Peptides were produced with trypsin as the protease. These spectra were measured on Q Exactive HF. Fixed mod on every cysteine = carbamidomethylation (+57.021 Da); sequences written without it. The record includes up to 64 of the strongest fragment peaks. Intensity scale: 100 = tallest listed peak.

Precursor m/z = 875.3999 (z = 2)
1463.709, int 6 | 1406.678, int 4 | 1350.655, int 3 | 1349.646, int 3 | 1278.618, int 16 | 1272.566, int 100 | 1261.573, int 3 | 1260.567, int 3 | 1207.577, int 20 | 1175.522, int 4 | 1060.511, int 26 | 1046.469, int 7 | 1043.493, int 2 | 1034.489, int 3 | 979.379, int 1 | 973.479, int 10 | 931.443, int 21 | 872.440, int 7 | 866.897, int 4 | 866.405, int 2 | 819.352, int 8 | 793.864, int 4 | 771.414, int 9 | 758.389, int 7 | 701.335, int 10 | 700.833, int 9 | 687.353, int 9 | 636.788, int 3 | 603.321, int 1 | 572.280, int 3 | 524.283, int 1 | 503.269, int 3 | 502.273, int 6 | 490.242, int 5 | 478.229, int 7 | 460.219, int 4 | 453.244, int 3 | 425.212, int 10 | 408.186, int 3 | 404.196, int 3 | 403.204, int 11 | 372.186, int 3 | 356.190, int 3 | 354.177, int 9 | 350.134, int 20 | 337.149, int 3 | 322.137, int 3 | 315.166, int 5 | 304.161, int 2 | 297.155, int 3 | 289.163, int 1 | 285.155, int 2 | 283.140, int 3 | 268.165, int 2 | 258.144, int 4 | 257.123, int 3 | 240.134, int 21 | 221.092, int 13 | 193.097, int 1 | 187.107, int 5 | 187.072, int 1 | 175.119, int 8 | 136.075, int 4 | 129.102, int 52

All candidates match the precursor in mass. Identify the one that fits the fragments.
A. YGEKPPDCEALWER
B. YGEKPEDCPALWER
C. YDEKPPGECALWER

Best fit: B

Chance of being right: 99%
What each peak is:
ion	m/z
y10	1272.566
y7	931.443
int(EK-H2O)	240.134
b3	350.134
b2	221.092
y11++ 13C	701.335
y6	771.414
y11++	700.833
b7	819.352
y1	175.119
b4	478.229
y8	1046.469
int(GEK)	315.166
y3	490.242
Y immonium	136.075
y9	1175.522
y13++	793.864
b4-H2O	460.219
int(EK)	258.144
y10++	636.788
int(GEK-H2O)	297.155
a3	322.137
y2	304.161
a2	193.097
y4	603.321
b8	979.379
int(GE)	187.072
Probably mixed in: VSVGGAAFSTNAGQVGGNR (2+, m/z 874.94): b2 187.107, y2 289.163, y4 403.204, y5 502.273, y7 687.353, y8 758.389, y10 973.479, y11 1060.511, y12 1207.577, y13 1278.618, y14 1349.646, y15 1406.678